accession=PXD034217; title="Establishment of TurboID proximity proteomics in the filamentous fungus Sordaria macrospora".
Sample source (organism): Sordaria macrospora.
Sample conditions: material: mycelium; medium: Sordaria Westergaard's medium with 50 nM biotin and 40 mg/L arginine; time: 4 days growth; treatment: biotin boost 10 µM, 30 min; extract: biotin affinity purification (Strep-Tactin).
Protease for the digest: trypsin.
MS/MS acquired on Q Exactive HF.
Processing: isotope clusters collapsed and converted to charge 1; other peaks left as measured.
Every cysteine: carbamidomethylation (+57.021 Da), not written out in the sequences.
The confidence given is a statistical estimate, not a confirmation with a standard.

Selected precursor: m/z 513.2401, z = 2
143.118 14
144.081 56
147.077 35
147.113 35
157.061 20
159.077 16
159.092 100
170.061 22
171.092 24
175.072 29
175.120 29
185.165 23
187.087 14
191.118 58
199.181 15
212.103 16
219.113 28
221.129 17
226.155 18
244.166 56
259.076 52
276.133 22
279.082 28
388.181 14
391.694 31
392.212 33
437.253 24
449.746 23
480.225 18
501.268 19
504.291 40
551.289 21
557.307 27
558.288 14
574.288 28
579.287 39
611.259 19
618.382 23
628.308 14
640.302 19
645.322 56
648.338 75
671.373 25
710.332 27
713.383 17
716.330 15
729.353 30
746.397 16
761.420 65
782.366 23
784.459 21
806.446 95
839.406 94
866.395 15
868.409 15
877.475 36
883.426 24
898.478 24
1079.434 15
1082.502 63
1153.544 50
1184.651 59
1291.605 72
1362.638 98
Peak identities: 147.113 = y1 +K | 244.166 = y2 +P | 574.288 = y5 +SEN | 645.322 = y6 +A | 391.694 = y7^2 +H | 839.406 = y8 +G | 226.155 = y2-H2O | 159.092 = Imm-W
Proposed peptide: WGHASENPK
Certainty: very high
Not ruled out: none
Monoisotopic mass: 1024.4726 Da
Cleavages seen: 6 of 8
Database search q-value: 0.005
Measured neutral mass: 1024.466 Da
Order not fixed by the main ion series: S5-N7